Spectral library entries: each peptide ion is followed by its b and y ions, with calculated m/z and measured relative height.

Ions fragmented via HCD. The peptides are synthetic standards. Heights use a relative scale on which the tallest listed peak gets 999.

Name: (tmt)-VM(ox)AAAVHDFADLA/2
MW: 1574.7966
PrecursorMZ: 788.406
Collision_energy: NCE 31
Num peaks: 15
203.139 10 y_2
329.239 40 b_1
463.260 130 b_7²⁺
476.274 10 b_2
520.773 609 b_8²⁺
547.311 10 b_3
594.308 270 b_9²⁺
618.348 40 b_4
629.826 180 b_10²⁺
687.340 999 b_11²⁺
689.385 140 b_5
743.882 90 b_12²⁺
788.454 719 b_6
925.513 30 b_7
1040.540 10 b_8

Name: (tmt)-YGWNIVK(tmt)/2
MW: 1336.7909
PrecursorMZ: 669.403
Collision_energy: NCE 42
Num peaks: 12
376.276 999 y_1
393.234 360 b_1
450.255 410 b_2
475.344 500 y_2
588.428 190 y_3
636.334 250 b_3
702.471 180 y_4
750.377 699 b_4
863.461 260 b_5
888.550 40 y_5
945.572 140 y_6
962.530 110 b_6

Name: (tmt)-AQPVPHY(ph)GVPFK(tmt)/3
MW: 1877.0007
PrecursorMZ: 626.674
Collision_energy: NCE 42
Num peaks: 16
301.207 170 b_1
310.702 30 y_3²⁺
376.276 559 y_1
429.266 999 b_2
430.253 360 b_6²⁺
523.344 190 y_2
526.319 190 b_3
551.768 110 b_7²⁺
578.791 50 y_7²⁺
580.279 140 b_8²⁺
620.397 939 y_3
625.387 789 b_4
719.465 40 y_4
722.440 20 b_5
776.487 80 y_5
1019.516 40 y_6

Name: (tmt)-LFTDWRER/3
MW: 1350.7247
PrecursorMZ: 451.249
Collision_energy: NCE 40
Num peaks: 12
175.119 300 y_1
230.635 50 y_3²⁺
304.162 170 y_2
323.675 999 y_4²⁺
343.254 380 b_1
431.712 10 y_6²⁺
460.263 10 y_3
490.323 170 b_2
505.246 30 y_7²⁺
591.370 60 b_3
646.342 20 y_4
706.397 240 b_4

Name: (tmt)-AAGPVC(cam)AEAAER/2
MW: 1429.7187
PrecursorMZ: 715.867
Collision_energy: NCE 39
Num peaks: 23
175.119 999 y_1
301.207 749 b_1
304.162 100 y_2
372.244 490 b_2
375.199 70 y_3
429.266 450 b_3
446.236 470 y_4
501.737 20 y_9²⁺
526.319 40 b_4
575.278 60 y_5
625.387 430 b_5
646.315 90 y_6
785.418 220 b_6
806.346 120 y_7
856.455 130 b_7
905.415 30 y_8
985.497 190 b_8
1002.467 140 y_9
1056.535 100 b_9
1059.489 240 y_10
1127.572 70 b_10
1130.526 270 y_11
1256.614 100 b_11

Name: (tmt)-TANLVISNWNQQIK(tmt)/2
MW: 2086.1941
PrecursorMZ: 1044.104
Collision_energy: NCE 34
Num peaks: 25
331.218 310 b_1
376.276 829 y_1
402.255 270 b_2
489.360 340 y_2
516.298 490 b_3
617.418 230 y_3
629.382 739 b_4
728.450 999 b_5
745.477 170 y_4
841.534 559 b_6
859.520 230 y_5
928.567 180 b_7
1042.609 120 b_8
1045.599 180 y_6
1159.642 130 y_7
1228.689 100 b_9
1246.674 380 y_8
1342.732 120 b_10
1359.758 290 y_9
1458.827 110 y_10
1470.790 40 b_11
1571.911 40 y_11
1598.849 40 b_12
1711.933 30 b_13
1756.991 20 y_13

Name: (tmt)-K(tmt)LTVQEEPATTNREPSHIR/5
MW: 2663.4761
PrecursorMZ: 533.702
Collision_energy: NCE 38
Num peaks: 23
175.119 561 y_1
288.203 88 y_2
294.218 53 b_1²⁺
350.760 175 b_2²⁺
401.284 876 b_3²⁺
425.262 35 y_3
447.749 18 y_7²⁺
450.818 789 b_4²⁺
460.244 53 y_12³⁺
504.770 53 y_8²⁺
512.294 123 y_4
514.847 999 b_5²⁺
546.273 53 y_14³⁺
555.294 175 y_9²⁺
579.368 911 b_6²⁺
587.428 35 b_1
605.818 473 y_10²⁺
609.347 263 y_5
641.337 456 y_11²⁺
643.890 298 b_7²⁺
689.863 981 y_12²⁺
738.389 70 y_6
754.384 35 y_13²⁺

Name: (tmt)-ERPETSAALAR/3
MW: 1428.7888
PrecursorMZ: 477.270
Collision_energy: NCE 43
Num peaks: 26
175.119 999 y_1
246.156 140 y_2
258.161 180 b_2²⁺
306.687 20 b_3²⁺
359.213 120 b_1
359.240 100 y_3
371.208 140 b_4²⁺
421.732 40 b_5²⁺
430.277 370 y_4
458.248 30 y_9²⁺
465.248 270 b_6²⁺
500.767 679 b_7²⁺
501.314 230 y_5
515.314 40 b_2
536.285 739 b_8²⁺
588.346 390 y_6
592.827 120 b_9²⁺
612.367 10 b_3
628.346 50 b_10²⁺
689.394 280 y_7
741.409 10 b_4
818.437 90 y_8
915.489 280 y_9
929.489 20 b_6
1000.526 110 b_7
1071.563 110 b_8

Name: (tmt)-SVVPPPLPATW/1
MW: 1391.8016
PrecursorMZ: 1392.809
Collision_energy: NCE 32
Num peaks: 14
306.145 30 y_2
317.202 50 b_1
416.271 240 b_2
474.235 150 y_4
515.339 659 b_3
587.319 10 y_5
612.392 110 b_4
684.372 80 y_6
709.445 10 b_5
781.424 470 y_7
878.477 999 y_8
919.581 70 b_7
977.545 30 y_9
1188.719 10 b_10